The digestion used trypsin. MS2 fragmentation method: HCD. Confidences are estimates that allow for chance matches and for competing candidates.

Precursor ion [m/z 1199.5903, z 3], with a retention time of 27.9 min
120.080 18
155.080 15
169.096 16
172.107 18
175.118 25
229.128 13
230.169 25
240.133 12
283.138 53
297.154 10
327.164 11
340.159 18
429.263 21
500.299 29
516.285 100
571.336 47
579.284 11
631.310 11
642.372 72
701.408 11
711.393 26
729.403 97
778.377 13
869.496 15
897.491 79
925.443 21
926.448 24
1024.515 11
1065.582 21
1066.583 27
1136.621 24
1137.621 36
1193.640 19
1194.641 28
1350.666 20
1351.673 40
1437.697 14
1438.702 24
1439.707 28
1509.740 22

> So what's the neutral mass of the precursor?
A neutral mass of 3595.749 Da follows from (m/z − 1.00728) × 3.

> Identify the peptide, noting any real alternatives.
(+229.16)-AQAAASPAPAAGPGQMSFTFASPTQVFFDGANVR, probability 0.99

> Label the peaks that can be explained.
F immonium = 120.080; internal GP = 155.080; internal PA = 169.096; y1 = 175.118; cleaved tag = 230.169; internal APA = 240.133; internal PGQ = 283.138; internal PAAG = 297.154; internal PTQ = 327.164; internal GPGQ = 340.159; b2 = 429.263; b3 = 500.299; y5 = 516.285; b4 = 571.336; y6 = 631.310; b5 = 642.372; a6 = 701.408; b6-H2O = 711.393; b6 = 729.403; y7 = 778.377; a8 = 869.496; b8 = 897.491; y8 = 925.443; y8 M+1 = 926.448; y9 = 1024.515; b10 = 1065.582; b10 M+1 = 1066.583; b11 = 1136.621; b12 = 1193.640; y12 = 1350.666; y13 = 1437.697; y13 M+1 = 1438.702; y13 M+2 = 1439.707

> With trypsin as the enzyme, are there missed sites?
No missed sites.

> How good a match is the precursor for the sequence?
Taking 1199.5980 as the calculated m/z, the error equals -6.4 ppm.